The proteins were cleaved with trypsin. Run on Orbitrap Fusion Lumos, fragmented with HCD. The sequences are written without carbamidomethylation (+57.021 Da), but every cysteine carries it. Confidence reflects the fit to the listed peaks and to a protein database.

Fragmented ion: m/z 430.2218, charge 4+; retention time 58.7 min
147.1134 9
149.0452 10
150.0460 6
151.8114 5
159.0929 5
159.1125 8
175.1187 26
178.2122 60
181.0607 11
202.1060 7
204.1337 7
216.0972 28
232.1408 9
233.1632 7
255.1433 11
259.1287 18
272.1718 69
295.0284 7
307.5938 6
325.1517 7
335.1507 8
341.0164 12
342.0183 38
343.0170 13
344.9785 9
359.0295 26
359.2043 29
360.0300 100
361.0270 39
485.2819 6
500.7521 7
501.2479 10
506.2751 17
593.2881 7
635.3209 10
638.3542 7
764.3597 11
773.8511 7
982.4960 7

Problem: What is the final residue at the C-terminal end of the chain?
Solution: Arginine, symbol R.

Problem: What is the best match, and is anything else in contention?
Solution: SQFLK[+114.0429]HVEEFSPR - confident

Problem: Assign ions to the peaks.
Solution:
- 175.1187: y1
- 272.1718: y2
- 359.2043: y3
- 506.2751: y4
- 635.3209: y5
- 764.3597: y6
- 500.7521: y8²⁺
- 216.0972: b2
- 255.1433: y2-NH3